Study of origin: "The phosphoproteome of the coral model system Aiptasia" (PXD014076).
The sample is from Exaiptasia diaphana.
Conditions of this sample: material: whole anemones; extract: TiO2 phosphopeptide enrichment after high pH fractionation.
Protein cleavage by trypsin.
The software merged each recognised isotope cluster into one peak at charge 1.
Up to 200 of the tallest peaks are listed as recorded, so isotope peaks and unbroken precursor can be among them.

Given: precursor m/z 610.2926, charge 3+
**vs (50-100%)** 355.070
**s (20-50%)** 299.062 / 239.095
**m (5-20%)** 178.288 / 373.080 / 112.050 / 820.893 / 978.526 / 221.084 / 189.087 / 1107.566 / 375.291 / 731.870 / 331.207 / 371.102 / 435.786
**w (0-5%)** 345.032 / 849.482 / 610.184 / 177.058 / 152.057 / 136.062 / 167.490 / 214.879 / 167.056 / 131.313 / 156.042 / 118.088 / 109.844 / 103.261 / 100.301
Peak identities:
849.482: y7+
978.526: y8+
1107.566: y9+
820.893: y14++
189.087: b2+
Proposed sequence: STM[Oxidation]DATVEEGQEFIKK (prob. 90%)
Modified residues: oxidation on M3; Formula: C77H125N19O30S; Calculated monoisotopic mass: 1827.8560 Da; Precursor error: -0.0 ppm; Matched intensity: 13%; Cleavages seen: 4 of 15; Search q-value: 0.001; Precursor neutral mass: 1827.856 Da; Residues whose order the peaks leave open: S1-T2, M3-V7, G10-K16